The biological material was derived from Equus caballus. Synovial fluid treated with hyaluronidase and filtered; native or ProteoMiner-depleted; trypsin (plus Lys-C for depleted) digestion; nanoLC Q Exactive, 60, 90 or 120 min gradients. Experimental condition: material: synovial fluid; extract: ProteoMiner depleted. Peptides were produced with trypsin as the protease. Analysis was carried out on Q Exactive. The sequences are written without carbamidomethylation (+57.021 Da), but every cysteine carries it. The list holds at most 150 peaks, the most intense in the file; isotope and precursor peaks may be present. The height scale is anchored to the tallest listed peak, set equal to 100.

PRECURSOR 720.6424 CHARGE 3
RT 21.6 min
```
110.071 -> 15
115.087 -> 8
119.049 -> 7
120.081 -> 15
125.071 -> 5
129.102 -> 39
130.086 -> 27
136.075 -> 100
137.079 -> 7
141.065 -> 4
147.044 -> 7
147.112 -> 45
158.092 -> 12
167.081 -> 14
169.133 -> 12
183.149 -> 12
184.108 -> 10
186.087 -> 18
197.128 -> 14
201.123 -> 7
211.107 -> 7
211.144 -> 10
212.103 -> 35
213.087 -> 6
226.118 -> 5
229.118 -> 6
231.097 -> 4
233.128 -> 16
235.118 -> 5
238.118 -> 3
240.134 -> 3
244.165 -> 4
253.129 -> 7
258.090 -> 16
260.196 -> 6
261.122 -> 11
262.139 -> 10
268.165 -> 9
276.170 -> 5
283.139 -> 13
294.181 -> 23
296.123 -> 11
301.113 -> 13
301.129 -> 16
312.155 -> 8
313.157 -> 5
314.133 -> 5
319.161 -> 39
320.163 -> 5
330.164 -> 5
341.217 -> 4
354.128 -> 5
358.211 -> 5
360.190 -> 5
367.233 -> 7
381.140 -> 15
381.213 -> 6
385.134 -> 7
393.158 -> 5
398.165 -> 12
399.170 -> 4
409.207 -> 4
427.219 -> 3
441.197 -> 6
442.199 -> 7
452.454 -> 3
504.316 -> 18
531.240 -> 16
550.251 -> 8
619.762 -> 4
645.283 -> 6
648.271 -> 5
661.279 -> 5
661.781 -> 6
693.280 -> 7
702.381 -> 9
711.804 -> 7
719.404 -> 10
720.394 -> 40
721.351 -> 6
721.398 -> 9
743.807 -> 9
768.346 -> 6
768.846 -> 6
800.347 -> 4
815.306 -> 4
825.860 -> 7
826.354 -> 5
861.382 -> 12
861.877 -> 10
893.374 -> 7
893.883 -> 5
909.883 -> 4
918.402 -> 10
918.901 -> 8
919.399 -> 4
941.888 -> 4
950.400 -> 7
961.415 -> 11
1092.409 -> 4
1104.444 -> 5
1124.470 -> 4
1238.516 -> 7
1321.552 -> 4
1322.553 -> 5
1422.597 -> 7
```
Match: YPNADLTM[+15.9949]NYCRNPDGDK, firm, 99%
Modified residues: oxidation on M8 | Theoretical neutral mass: 2158.9048 Da | Mass error: +0.3 ppm | Share of listed intensity explained: 49% | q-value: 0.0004 | Protein's organism: Equus caballus
Ion assignments:
129.102 y1-H2O
130.086 y1-NH3
136.075 imm. Y
137.079 imm. Y 13C
147.112 y1
233.128 a2
261.122 b2
262.139 y2
283.139 int PNA
301.113 int NAD
312.155 int DLT-H2O
319.161 y3
320.163 y3 13C
330.164 int DLT
385.134 int PDGD
398.165 int PNAD
399.170 int PNAD 13C
531.240 y5
619.762 y10^2
645.283 y6
661.279 y11-CH4SO^2
661.781 y11-CH4SO^2 13C
693.280 y11^2
711.804 y12-CH4SO^2
743.807 y12^2
768.346 y13-CH4SO^2
768.846 y13-CH4SO^2 13C
800.347 y13^2
861.382 y15-CH4SO^2
861.877 y15-CH4SO^2 13C
893.374 y15^2
893.883 y15^2 13C
918.402 y16-CH4SO^2
918.901 y16-CH4SO^2 13C
919.399 y16-CH4SO^2 13C2
941.888 y16-NH3^2
950.400 y16^2
961.415 y8
1124.470 y9
1238.516 y10
1321.552 y11-CH4SO
1322.553 y11-CH4SO 13C
1422.597 y12-CH4SO